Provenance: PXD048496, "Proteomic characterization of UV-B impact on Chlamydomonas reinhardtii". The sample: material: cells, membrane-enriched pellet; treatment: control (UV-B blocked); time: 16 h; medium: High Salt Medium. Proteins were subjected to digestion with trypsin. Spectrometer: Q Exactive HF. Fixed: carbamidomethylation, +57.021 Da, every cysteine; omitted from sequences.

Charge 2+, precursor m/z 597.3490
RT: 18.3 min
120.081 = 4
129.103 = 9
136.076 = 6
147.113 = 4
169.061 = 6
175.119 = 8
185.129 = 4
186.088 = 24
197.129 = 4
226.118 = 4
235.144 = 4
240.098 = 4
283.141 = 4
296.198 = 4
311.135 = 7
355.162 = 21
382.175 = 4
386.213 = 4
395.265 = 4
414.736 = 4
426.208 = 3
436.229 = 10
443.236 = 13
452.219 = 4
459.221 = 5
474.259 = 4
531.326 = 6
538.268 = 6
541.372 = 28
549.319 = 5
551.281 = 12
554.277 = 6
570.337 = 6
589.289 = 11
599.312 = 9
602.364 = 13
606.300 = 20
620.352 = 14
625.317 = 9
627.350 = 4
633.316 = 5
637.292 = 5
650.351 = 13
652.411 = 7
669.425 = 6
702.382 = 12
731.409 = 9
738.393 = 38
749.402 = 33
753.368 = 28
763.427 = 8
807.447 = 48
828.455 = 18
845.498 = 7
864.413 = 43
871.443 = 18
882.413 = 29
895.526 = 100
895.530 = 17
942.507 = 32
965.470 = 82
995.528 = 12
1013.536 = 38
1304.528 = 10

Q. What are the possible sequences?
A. GQLPEQPVVVK
Posterior probability: 99%
Next best: n/a

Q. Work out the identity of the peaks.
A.
* 895.526 = y8
* 541.372 = y5
* 186.088 = b2
* 129.103 = y1-H2O
* 169.061 = b2-NH3
* 669.425 = y6
* 147.113 = y1
Probably co-isolated: TQTDEALFNR (2+), giving y1 175.119, y3 436.229, y4 549.319, y5 620.352, y8 965.470